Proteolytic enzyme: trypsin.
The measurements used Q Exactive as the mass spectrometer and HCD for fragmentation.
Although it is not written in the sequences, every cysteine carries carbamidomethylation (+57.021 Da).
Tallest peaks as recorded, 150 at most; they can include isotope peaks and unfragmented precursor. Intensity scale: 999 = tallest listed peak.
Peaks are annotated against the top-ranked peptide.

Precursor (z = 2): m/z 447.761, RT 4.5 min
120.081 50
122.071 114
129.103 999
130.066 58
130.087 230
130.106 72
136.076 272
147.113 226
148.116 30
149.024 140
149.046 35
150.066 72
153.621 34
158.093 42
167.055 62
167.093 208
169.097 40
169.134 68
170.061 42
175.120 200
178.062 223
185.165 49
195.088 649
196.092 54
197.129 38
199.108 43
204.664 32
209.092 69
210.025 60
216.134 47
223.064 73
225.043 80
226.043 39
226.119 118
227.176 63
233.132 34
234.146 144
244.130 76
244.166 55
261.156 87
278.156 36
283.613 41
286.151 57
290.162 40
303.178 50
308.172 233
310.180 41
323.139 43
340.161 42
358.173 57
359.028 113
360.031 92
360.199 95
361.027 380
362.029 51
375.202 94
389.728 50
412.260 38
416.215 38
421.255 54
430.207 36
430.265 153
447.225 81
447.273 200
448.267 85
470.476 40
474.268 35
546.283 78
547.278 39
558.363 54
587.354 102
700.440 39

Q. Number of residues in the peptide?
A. Its length is 8 residues.

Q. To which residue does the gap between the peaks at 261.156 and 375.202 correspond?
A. A difference of 114.046 is observed; it matches asparagine (N), residue mass 114.043.

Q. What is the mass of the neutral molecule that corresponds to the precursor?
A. Using (m/z − 1.00728) × 2, the mass is 893.507 Da.

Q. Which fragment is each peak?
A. [(147.113, "y1 +K"), (261.156, "y2 +N"), (375.202, "y3 +N"), (474.268, "y4 +V"), (587.354, "y5 +L"), (700.440, "y6 +I"), (195.088, "b2 +GH"), (308.172, "b3 +I"), (421.255, "b4 +L"), (129.103, "y1-H2O"), (130.087, "y1-NH3"), (244.130, "y2-NH3"), (358.173, "y3-NH3"), (290.162, "b3-H2O"), (167.093, "a2"), (130.106, "y1-H2O isotope"), (148.116, "y1 isotope"), (196.092, "b2 isotope")]

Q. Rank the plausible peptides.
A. GHILVNNK
Conf.: confident, 99%
Alternative assignments: none

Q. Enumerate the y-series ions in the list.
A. y1, y2, y3, y4, y5 and y6.

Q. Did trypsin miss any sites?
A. Zero.

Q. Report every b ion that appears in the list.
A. b2, b3 and b4.